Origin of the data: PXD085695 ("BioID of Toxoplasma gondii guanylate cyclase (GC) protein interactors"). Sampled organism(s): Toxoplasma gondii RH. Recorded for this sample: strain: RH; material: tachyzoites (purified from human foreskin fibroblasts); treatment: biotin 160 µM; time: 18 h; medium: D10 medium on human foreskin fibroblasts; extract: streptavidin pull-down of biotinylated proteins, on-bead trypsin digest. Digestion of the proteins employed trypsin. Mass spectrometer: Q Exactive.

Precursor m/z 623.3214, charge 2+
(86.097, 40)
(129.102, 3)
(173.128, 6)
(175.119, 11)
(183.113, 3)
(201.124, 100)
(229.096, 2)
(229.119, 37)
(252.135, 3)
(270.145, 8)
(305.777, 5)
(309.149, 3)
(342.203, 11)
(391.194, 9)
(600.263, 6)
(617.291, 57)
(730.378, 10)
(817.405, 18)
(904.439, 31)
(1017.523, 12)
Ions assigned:
201.124,a2
617.291,y5
86.097,imm(L/I)
229.119,b2
904.439,y8
817.405,y7
1017.523,y9
175.119,y1
342.203,b3
730.378,y6
391.194,y3
600.263,y5-NH3
309.149,y5++
Best candidate: DILSSLPESER [99%]
Chemical formula: C52H88N14O21
Calculated mass: 1244.6248 Da
Precursor mass error: +2.7 ppm
Matched intensity: 92%
Neutral mass: 1244.628 Da
Order taken from the database: D1-I2, P7-E8, S9-E10